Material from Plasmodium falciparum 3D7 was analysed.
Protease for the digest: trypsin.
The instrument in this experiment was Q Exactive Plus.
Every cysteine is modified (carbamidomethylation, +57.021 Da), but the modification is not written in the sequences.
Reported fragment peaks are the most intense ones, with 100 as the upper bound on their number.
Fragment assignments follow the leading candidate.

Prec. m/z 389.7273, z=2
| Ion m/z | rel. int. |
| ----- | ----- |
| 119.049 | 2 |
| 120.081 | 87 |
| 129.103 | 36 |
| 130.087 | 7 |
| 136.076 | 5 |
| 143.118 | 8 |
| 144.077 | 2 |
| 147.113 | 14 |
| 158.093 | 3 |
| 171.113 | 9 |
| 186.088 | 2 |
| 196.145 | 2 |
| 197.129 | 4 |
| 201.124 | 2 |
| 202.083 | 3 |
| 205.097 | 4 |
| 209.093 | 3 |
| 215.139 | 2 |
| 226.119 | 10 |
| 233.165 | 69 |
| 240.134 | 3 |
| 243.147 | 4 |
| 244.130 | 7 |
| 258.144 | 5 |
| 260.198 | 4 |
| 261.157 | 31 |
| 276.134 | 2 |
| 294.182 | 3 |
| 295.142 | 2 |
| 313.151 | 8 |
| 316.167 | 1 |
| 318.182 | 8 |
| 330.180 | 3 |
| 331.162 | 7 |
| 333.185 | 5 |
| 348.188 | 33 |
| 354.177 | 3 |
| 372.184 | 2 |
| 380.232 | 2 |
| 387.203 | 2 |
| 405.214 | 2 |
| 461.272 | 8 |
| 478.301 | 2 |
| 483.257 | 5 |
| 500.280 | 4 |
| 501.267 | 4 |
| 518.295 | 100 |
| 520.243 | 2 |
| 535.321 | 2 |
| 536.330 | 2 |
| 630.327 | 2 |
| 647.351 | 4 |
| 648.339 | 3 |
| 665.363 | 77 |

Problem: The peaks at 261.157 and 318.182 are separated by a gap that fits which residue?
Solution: Gap: 57.025 | Match: glycine (G) | Residue mass: 57.021

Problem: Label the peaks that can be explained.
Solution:
m/z 147.113: y1
m/z 348.188: y3
m/z 461.272: y4
m/z 665.363: y6
m/z 333.185: y6^2+
m/z 261.157: b2
m/z 318.182: b3
m/z 518.295: b5
m/z 129.103: y1-H2O
m/z 130.087: y1-NH3
m/z 244.130: y2-NH3
m/z 330.180: y3-H2O
m/z 331.162: y3-NH3
m/z 501.267: y5-NH3
m/z 647.351: y6-H2O
m/z 648.339: y6-NH3
m/z 243.147: b2-H2O
m/z 233.165: a2
m/z 143.118: GL-CO internal
m/z 171.113: GL internal
m/z 201.124: LS internal
m/z 202.083: SN internal
m/z 205.097: FG internal
m/z 240.134: GLS-H2O internal
m/z 258.144: GLS internal
m/z 405.214: FGLS internal
m/z 120.081: immonium F

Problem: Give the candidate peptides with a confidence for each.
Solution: IFGLSNK, probability 99%

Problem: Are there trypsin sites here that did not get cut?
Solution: Zero.

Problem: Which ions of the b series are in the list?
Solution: b2, b3 and b5.